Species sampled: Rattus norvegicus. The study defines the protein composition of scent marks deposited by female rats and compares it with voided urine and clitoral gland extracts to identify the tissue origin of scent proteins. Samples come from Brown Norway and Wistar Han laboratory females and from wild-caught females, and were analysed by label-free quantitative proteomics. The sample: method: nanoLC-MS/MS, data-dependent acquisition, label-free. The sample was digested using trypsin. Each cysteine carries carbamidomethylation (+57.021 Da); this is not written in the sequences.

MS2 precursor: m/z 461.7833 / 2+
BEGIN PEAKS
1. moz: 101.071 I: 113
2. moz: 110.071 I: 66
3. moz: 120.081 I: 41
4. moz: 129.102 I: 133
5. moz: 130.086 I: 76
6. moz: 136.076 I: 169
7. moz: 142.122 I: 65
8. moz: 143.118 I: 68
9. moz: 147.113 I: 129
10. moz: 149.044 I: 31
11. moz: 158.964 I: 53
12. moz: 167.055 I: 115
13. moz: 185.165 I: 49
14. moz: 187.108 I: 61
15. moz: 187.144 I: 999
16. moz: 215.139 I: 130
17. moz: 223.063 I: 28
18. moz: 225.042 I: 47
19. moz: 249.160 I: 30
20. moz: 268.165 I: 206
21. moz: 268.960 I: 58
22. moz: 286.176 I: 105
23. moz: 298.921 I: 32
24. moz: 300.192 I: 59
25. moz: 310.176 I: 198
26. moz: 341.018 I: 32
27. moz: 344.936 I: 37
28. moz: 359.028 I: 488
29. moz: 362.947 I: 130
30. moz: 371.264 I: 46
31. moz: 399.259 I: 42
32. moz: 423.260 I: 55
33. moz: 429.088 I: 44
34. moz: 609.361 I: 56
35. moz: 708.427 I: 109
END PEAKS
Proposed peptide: TIVSVIYK
Match probability: 99%
Also possible: none
Modifications: none; Chemical formula: C44H75N9O12; Matched intensity: 62%; Bonds covered: 5 of 7; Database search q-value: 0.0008; Taxon: Rattus norvegicus
What each peak is:
mz,ion
129.102,y_1-H2O+
130.086,y_1-NH3+
136.076,imm(Y)
147.113,y_1+
187.108,int. VS
187.144,a_2+
215.139,b_2+
268.165,int. VSV-H2O
286.176,int. VSV
300.192,int. IVS
310.176,y_2+
399.259,int. IVSV
423.260,y_3+
609.361,y_5+
708.427,y_6+